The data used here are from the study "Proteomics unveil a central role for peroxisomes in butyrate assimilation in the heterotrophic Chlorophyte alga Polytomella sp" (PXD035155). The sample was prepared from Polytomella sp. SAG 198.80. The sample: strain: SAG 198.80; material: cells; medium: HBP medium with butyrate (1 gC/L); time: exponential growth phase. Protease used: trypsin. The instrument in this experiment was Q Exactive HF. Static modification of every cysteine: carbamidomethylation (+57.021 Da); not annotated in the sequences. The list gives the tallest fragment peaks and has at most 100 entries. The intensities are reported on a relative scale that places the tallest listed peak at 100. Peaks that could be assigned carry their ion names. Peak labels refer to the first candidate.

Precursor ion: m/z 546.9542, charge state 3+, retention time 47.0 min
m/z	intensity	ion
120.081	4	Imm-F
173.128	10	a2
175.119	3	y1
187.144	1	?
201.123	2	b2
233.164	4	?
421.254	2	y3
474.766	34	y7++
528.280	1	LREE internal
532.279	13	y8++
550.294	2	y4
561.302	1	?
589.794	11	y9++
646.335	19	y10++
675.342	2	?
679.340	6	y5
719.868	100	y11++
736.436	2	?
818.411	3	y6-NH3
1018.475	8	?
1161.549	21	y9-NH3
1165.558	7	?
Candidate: SIFIDDLREEFVR, probability 99%
Elemental formula: C74H115N19O23
Calculated monoisotopic mass: 1637.8413 Da
Precursor mass error: -0.3 ppm
Explained intensity: 90%
Bonds covered: 9 of 12
Source protein: argininosuccinate synthase (PPAR00522_LOCUS6991, A0A7S0YDN8)